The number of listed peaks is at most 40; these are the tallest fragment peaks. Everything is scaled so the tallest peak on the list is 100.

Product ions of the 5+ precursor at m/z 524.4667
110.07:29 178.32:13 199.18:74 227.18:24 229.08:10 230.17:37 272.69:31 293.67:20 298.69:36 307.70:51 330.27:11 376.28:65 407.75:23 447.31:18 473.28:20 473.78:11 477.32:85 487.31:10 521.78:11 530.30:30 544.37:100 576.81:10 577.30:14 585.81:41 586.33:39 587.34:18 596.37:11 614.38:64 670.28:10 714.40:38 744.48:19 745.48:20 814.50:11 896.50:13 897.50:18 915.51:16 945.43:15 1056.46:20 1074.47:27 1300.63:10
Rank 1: LLEGEESRLESGMQNMSIHTK(+229.16) [0.90]
Modified residues: a TMT 6/10/11-plex tag on K21
Calculated monoisotopic mass: 2617.3043 Da
Mass error: -2.7 ppm
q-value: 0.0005
Observed mass: 2617.297 Da
Residues whose order the peaks leave open: E3-G12, M13-Q14, N15-M16, S17-I18
Peaks accounted for:
110.07 29 immonium H
178.32 13 ?
199.18 74 a2
227.18 24 b2
229.08 10 ?
230.17 37 whole tag
272.69 31 ?
293.67 20 ?
298.69 36 y3-18(2+)
307.70 51 y3(2+)
330.27 11 ?
376.28 65 y1
407.75 23 y5(2+)
447.31 18 ?
473.28 20 ?
473.78 11 ?
477.32 85 y2
487.31 10 ?
521.78 11 y7-17(2+)
530.30 30 y7(2+)
544.37 100 ?
576.81 10 ?
577.30 14 ?
585.81 41 y8-17(2+)
586.33 39 ?
587.34 18 ?
596.37 11 y3-18
614.38 64 y3
670.28 10 ?
714.40 38 ?
744.48 19 ?
745.48 20 ?
814.50 11 y5
896.50 13 ?
897.50 18 ?
915.51 16 ?
945.43 15 ?
1056.46 20 ?
1074.47 27 ?
1300.63 10 b12

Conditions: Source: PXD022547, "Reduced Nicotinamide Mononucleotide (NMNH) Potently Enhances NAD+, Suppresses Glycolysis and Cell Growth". The sample originates from Homo sapiens. The peptides come from proteins digested with trypsin. Run on Orbitrap Fusion Lumos, fragmented with HCD.